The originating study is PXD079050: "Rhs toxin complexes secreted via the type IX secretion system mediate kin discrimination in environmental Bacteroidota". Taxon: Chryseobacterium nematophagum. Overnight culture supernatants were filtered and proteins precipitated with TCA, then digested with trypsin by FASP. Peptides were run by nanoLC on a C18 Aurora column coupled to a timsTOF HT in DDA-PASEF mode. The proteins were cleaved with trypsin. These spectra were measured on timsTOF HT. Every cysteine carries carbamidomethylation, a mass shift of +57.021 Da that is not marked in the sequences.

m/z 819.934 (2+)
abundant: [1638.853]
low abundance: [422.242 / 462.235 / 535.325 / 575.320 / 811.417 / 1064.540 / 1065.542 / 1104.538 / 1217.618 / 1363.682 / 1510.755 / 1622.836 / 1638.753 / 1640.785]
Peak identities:
| m/z | ion |
|---|---|
| 422.242 | y3 |
| 462.235 | b4 |
| 535.325 | y4 |
| 575.320 | b5 |
| 811.417 | precursor-NH3 2+ |
| 1064.540 | y9 |
| 1065.542 | y9 M+1 |
| 1104.538 | b10 |
| 1217.618 | b11 |
| 1363.682 | y12 |
| 1510.755 | y13 |
| 1638.853 | precursor |
Proposed sequence: KFADIGNTQELQFK
ID confidence: strong
Alternative assignments: none
Chemical formula: C74H115N19O23 | Calculated monoisotopic mass: 1637.8413 Da | Share of listed intensity explained: 95% | Backbone bonds with an ion: 6 of 13 | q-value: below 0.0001 | Protein match: Orotate phosphoribosyltransferase (pyrE, A0A3M7L7F2) | Protein positions: 297-310 | Neutral mass: 1637.853 Da